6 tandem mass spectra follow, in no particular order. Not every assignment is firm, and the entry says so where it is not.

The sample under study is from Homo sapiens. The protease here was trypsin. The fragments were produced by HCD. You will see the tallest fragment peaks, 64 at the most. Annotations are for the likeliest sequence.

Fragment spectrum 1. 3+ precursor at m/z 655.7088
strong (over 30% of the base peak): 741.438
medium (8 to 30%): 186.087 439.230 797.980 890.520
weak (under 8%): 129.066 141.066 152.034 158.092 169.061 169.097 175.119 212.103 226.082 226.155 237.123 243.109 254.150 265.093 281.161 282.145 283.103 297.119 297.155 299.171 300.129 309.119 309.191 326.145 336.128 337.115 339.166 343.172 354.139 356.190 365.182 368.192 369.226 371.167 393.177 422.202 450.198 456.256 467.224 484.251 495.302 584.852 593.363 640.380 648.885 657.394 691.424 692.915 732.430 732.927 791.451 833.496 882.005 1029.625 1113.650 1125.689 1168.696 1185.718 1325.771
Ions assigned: 175.119 [y1] | 369.226 [y3] | 691.424 [y6] | 1185.718 [y11] | 593.363 [y11(2+)] | 657.394 [y12(2+)] | 692.915 [y13(2+)] | 741.438 [y14(2+)] | 797.980 [y15(2+)] | 833.496 [y16(2+)] | 890.520 [y17(2+)] | 186.087 [b2] | 300.129 [b3] | 371.167 [b4] | 484.251 [b5] | 1168.696 [y11-17] | 584.852 [y11-17(2+)] | 648.885 [y12-17(2+)] | 732.927 [y14-17(2+)] | 882.005 [y17-17(2+)] | 169.061 [b2-17] | 283.103 [b3-17] | 354.139 [b4-17] | 467.224 [b5-17] | 158.092 [a2] | 343.172 [a4] | 456.256 [a5] | 129.066 [internal-AG] | 169.097 [internal-PA] | 226.155 [internal-PK] | 243.109 [internal-QN] | 297.155 [internal-PAQ] | 299.171 [internal-NAL] | 368.192 [internal-AQPA] | 495.302 [internal-PAGLR]
Matches:
  GQNALPAQPAGLRPPKPPR [0.99]
Mods: none | Explained intensity: 78% | Bonds covered: 10 of 18 | Protein match: DnaJ homolog subfamily B member 6 (DNAJB6, O75190) | Species: Homo sapiens | Measured neutral mass: 1964.105 Da

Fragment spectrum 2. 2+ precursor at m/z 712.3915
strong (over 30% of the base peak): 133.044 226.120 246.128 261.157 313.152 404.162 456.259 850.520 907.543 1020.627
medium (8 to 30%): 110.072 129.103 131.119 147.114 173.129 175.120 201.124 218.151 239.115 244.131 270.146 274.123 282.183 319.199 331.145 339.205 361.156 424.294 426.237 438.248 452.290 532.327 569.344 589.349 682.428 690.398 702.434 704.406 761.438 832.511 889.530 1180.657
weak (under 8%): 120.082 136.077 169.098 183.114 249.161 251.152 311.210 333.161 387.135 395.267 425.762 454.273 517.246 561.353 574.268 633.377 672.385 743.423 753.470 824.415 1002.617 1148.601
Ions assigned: 147.114 [y1] | 218.151 [y2] | 319.199 [y3] | 456.259 [y4] | 569.344 [y5] | 682.428 [y6] | 753.470 [y7] | 850.520 [y8] | 425.762 [y8(2+)] | 907.543 [y9] | 454.273 [y9(2+)] | 1020.627 [y10] | 1180.657 [y11] | 244.131 [b2] | 404.162 [b3] | 517.246 [b4] | 574.268 [b5] | 129.103 [y1-18] | 201.124 [y2-17] | 438.248 [y4-18] | 832.511 [y8-18] | 889.530 [y9-18] | 1002.617 [y10-18] | 226.120 [b2-18] | 169.098 [internal-PA] | 239.115 [internal-HT] | 246.128 [internal-LC[Carbamidomethyl]-28] | 251.152 [internal-IH] | 274.123 [internal-LC[Carbamidomethyl]] | 282.183 [internal-PAL] | 331.145 [internal-C[Carbamidomethyl]LG] | 339.205 [internal-LGPA] | 395.267 [internal-PALI] | 532.327 [internal-PALIH] | 633.377 [internal-PALIHT] | 110.072 [immonium H] | 133.044 [immonium C(cam)]
Matches:
  [Carbamyl]-SLC[Carbamidomethyl]LGPALIHTAK [0.99]
Mods: carbamylation on the N-terminus and carbamidomethylation on C3 | Explained intensity: 68% | Bonds covered: 11 of 12 | Protein match: Succinate dehydrogenase cytochrome b560 subunit, mitochondrial (SDHC, Q99643) | Species: Homo sapiens | Measured neutral mass: 1422.768 Da

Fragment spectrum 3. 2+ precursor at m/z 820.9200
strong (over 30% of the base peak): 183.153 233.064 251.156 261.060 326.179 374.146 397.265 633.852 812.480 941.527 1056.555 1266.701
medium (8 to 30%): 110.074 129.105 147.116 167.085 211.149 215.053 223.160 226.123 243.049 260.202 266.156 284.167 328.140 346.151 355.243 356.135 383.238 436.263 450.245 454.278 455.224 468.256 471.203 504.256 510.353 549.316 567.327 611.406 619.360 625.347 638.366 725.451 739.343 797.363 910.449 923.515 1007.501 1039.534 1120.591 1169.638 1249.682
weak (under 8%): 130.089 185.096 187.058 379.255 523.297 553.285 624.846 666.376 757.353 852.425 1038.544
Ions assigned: 1169.638 [y10] | 739.343 [b13-17(2+)] | 110.074 [immonium H]
Matches:
  C[Carbamidomethyl]TLPIDESNTIHLK [0.60]
Measured neutral mass: 1639.825 Da

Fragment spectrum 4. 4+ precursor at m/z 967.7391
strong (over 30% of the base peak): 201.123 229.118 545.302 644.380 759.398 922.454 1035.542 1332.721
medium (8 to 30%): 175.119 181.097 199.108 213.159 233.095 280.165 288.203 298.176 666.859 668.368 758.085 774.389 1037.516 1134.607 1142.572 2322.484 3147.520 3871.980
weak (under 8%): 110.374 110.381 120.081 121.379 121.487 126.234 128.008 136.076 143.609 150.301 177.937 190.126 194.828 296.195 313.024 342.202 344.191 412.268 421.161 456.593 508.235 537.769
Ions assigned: 175.119 [y1] | 288.203 [y2] | 545.302 [y4] | 644.380 [y5] | 759.398 [y6] | 922.454 [y7] | 1035.542 [y8] | 1134.607 [y9] | 1332.721 [y11] | 666.859 [y11(2+)] | 229.118 [b2] | 342.202 [b3] | 774.389 [b14(2+)] | 201.123 [a2] | 181.097 [internal-TP-18] | 199.108 [internal-TP] | 213.159 [internal-VI] | 233.095 [internal-MT] | 280.165 [internal-PTV-18] | 298.176 [internal-PTV] | 120.081 [immonium F] | 136.076 [immonium Y]
Matches:
  DLIDDLKSELSGNFEQVIVGMMTPTVLYDVQELR [0.90]
Mods: none | Explained intensity: 77% | Bonds covered: 12 of 33 | Protein match: Annexin A4 (ANXA4, P09525) | Species: Homo sapiens | Measured neutral mass: 3866.927 Da

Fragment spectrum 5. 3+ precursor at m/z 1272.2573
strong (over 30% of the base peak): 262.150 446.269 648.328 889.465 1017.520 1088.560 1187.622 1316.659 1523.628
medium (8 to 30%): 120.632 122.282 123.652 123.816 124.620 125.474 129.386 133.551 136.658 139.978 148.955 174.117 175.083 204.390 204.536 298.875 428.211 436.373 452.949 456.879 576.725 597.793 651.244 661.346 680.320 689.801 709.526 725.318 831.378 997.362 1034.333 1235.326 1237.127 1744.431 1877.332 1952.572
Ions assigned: 262.150 [y2] | 446.269 [y4] | 648.328 [y6] | 889.465 [y8] | 1017.520 [y9] | 1088.560 [y10] | 1187.622 [y11] | 1316.659 [y12] | 428.211 [internal-QEVA]
Matches:
  AYQDM[Oxidation]DIDKVDELMTDITEQQEVAQQISDAISR [0.45]
  AYQDMDIDKVDELM[Oxidation]TDITEQQEVAQQISDAISR [0.45]
These differ only in where the modification sits.
Protein match: Charged multivesicular body protein 4a (CHMP4A, Q9BY43) | Species: Homo sapiens | Measured neutral mass: 3813.750 Da

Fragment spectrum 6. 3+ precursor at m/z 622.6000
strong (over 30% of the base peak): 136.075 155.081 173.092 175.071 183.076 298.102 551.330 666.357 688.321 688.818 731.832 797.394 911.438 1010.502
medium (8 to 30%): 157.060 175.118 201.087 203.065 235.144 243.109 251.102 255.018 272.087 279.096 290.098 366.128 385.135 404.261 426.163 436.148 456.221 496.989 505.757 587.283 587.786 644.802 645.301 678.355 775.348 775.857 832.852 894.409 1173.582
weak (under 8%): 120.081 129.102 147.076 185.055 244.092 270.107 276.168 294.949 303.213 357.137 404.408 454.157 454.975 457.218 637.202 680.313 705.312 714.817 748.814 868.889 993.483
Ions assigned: 175.118 [y1] | 303.213 [y2] | 404.261 [y3] | 551.330 [y4] | 276.168 [y4(2+)] | 666.357 [y5] | 797.394 [y6] | 911.438 [y7] | 456.221 [y7(2+)] | 1010.502 [y8] | 505.757 [y8(2+)] | 1173.582 [y9] | 587.283 [y9(2+)] | 644.802 [y10(2+)] | 688.321 [y11(2+)] | 731.832 [y12(2+)] | 775.348 [y13(2+)] | 201.087 [b2] | 894.409 [y7-17] | 993.483 [y8-17] | 183.076 [b2-18] | 298.102 [b3-18] | 385.135 [b4-18] | 173.092 [a2] | 147.076 [internal-SS-28] | 157.060 [internal-SS-18] | 175.071 [internal-SS] | 185.055 [internal-DS-18] | 203.065 [internal-DS] | 251.102 [internal-DY-28] | 272.087 [internal-DSS-18] | 279.096 [internal-DY] | 290.098 [internal-DSS] | 366.128 [internal-SDY] | 120.081 [immonium F] | 136.075 [immonium Y] | 587.786 [y9(2+) M+1] | 645.301 [y10(2+) M+1] | 688.818 [y11(2+) M+1]
Matches:
  EADSSSDYVNMDFTKR at M+1 [0.90]
Mods: none | Explained intensity: 80% | Bonds covered: 14 of 15 | Protein match: Insulin receptor substrate 4 (IRS4, O14654) | Species: Homo sapiens | Measured neutral mass: 1864.778 Da (M+1 peak)